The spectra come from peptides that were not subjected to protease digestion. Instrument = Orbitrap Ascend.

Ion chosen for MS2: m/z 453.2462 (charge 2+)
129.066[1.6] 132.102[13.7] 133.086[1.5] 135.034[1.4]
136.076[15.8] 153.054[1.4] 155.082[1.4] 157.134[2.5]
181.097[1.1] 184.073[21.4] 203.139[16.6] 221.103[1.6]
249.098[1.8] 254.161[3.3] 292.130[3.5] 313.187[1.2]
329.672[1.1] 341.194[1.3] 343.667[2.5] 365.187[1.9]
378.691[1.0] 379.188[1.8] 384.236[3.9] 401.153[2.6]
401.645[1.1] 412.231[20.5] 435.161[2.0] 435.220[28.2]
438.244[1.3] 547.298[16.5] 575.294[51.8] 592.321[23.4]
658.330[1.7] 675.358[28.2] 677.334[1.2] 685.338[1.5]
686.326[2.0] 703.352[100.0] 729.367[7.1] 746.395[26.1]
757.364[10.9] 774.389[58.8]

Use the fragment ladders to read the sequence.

The neutral mass calculated from the precursor m/z 453.2462 and charge 2+ is 904.478 Da.

For the b series, read from the N-terminus and start from a proton (1.007):
b2 254.161: +253.154 = a gap consistent with P + R
b3 341.194: +87.033 = S
b4 412.231: +71.037 = A
b5 575.294: +163.063 = Y
b6 703.352: +128.058 = Q
b7 774.389: +71.037 = A
Subtract the last b ion from the whole peptide (MH+, less water): 113.09 = L/I

From these steps alone: {253.154}SAYQAL. I and L are not distinguished.

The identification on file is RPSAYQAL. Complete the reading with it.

- RP: calculated 253.154, observed 253.154
Its calculated mass is 904.477 Da, and the precursor gives 904.478.

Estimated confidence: almost certain
Fragment ions: [(703.352, "b6"), (774.389, "b7"), (575.294, "b5"), (675.358, "a6"), (746.395, "a7"), (412.231, "b4"), (203.139, "y2"), (547.298, "a5"), (136.076, "imm(Y)"), (132.102, "y1"), (757.364, "b7-NH3"), (384.236, "a4"), (292.130, "YQ internal"), (254.161, "b2"), (343.667, "b6-NH3++"), (686.326, "b6-NH3"), (379.188, "b7-NH3++"), (685.338, "b6-H2O"), (341.194, "b3"), (313.187, "y3-H2O"), (378.691, "b7-H2O++")]